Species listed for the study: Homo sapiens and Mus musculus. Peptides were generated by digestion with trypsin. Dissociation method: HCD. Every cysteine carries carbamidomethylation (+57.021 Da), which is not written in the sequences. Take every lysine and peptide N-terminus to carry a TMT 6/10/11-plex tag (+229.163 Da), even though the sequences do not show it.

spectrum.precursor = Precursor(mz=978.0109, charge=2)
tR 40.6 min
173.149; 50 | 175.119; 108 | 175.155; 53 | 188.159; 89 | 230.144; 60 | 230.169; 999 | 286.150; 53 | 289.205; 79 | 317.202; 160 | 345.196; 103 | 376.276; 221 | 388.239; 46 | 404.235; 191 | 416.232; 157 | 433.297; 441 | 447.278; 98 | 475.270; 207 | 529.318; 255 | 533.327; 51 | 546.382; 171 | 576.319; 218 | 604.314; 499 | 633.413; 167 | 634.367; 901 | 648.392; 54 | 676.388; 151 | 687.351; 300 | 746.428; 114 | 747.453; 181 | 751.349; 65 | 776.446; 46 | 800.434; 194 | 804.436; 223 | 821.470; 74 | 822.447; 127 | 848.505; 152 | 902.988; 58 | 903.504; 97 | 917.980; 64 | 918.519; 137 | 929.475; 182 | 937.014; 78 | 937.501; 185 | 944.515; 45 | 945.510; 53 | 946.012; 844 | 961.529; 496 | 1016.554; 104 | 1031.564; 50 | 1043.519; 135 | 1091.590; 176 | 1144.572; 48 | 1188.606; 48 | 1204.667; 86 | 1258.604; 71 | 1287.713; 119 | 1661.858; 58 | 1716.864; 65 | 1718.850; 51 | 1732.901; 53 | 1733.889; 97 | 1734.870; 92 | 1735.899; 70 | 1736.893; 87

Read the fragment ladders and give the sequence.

The precursor appears at m/z 978.0109 with charge 2+; its neutral mass is 1954.007 Da.

From a start of water plus a proton (19.018), the y ions read from the C-terminal end:
y1 376.276: +357.258 = K(+229.16)
y2 433.297: +57.021 = G
y3 546.382: +113.085 = L/I
y4 633.413: +87.031 = S
y5 747.453: +114.040 = N
y6 848.505: +101.052 = T
y8 1091.590: +243.085 = maybe D + Q, or E + N, or G + W; order not shown
y9 1204.667: +113.077 = L/I
From the last y ion up to MH+: 750.35 = an unread stretch

b ladder (N-terminus first), start = proton (1.007):
b1 317.202: +316.195 = S with the terminal +229.16
b2 404.235: +87.033 = S
b3 475.270: +71.035 = A
b4 604.314: +129.044 = E
b5 751.349: +147.035 = M(+15.99)

Combined: SSAEM[Oxidation]L[243.085]TNSLGK. These steps give only the mass of each gap. L is written for L/I.

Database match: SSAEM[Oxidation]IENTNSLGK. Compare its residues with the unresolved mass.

243.085: EN, 243.086 by calculation
Total: 1954.008 Da calculated, 1954.007 Da from the precursor.

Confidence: secure, 99%
Fragment matches: tag ion (230.169), a(1) (289.205), b(1) (317.202), y(1) (376.276), b(2) (404.235), y(2) (433.297), a(3) (447.278), b(3) (475.270), y(3) (546.382), a(4) (576.319), b(4) (604.314), y(4) (633.413), b(5)-64 (687.351), y(5) (747.453), b(5) (751.349), b(6)-64 (800.434), y(6) (848.505), b(7)-64 (929.475), precursor-64(2+) (946.012), b(8)-64 (1043.519), y(8) (1091.590), b(9)-64 (1144.572), y(9) (1204.667), b(10)-64 (1258.604), y(10)-64 (1287.713)